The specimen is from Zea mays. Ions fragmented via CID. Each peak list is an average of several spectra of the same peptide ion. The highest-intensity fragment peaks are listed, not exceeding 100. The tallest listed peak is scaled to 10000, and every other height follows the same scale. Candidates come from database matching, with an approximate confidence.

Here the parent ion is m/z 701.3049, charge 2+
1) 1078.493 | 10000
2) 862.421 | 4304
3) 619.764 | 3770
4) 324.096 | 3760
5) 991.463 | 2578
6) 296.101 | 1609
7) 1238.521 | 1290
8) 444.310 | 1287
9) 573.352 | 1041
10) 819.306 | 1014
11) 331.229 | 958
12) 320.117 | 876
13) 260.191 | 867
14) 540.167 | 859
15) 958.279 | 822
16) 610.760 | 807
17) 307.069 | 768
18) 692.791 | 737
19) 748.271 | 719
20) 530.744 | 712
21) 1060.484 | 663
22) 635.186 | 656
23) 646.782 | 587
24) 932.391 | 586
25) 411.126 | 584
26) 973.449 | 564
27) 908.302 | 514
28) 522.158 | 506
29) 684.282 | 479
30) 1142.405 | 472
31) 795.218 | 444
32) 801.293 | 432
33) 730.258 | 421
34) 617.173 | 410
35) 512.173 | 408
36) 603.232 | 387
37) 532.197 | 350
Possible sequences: {"YC[+57.0215]SEC[+57.0215]EELALK": "high"}
Chemical formula: C58H92N14O22S2 | Theoretical neutral mass: 1400.5952 Da | Intensity explained: 81% | Bond coverage: 8 of 10 | Order taken from the database: C5-E6, L10-K11
Marked peaks:
260.191	y2
331.229	y3
444.310	y4
573.352	y5
862.421	y7
991.463	y8
1078.493	y9
1238.521	y10
619.764	y10++
324.096	b2
411.126	b3
540.167	b4
958.279	b7
1142.405	b9
973.449	y8-H2O
1060.484	y9-H2O
530.744	y9-H2O++
610.760	y10-H2O++
522.158	b4-H2O
296.101	a2
512.173	a4
532.197	internal C[+57.0215]EEL